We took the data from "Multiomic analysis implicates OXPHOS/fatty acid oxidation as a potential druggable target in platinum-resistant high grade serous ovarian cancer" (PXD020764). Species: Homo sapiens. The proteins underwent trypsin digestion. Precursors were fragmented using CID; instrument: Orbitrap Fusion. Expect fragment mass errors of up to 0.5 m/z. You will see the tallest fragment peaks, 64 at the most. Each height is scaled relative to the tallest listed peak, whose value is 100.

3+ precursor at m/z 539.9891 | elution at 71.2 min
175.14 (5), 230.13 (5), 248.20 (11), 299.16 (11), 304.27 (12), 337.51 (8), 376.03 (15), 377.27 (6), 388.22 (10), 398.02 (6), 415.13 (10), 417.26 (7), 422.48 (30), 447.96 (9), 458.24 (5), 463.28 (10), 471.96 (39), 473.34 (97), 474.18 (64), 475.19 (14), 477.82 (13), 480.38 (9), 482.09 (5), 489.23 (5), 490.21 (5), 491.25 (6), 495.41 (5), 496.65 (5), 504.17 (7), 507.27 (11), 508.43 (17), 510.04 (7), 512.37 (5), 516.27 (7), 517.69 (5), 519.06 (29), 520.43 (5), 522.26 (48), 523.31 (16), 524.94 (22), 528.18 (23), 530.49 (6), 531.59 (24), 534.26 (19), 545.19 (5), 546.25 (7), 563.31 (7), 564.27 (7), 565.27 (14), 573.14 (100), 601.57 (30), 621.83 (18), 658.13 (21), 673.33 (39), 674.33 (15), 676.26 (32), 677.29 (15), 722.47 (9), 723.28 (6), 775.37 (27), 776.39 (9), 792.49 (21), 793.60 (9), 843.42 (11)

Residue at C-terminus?
Arginine [R].

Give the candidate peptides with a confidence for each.
#1 [TMT6plex]-YIGIVK[Acetyl]QAGLER | 0.99

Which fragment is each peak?
175.14 y1, 304.27 y2, 337.51 y6++, 417.26 y3, 422.48 y7++, 471.96 y8++, 473.34 b6++, 534.26 precursor-H2O+++, 563.31 b3, 573.14 b8++, 601.57 b9++, 658.13 b10++, 673.33 y6, 674.33 y6 iso1, 676.26 b4, 677.29 b4 iso1, 722.47 b11++, 775.37 b5, 776.39 b5 iso1, 843.42 y7

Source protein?
Heterogeneous nuclear ribonucleoprotein F (HNRNPF, P52597), residues 219 to 230.

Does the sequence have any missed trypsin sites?
Zero missed sites.

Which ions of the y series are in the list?
y1, y2, y3, y6, y7 and y8.

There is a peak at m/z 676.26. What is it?
The ion observed at m/z 676.26 is b4. It represents the first 4 residues (YIGI), charge 1+.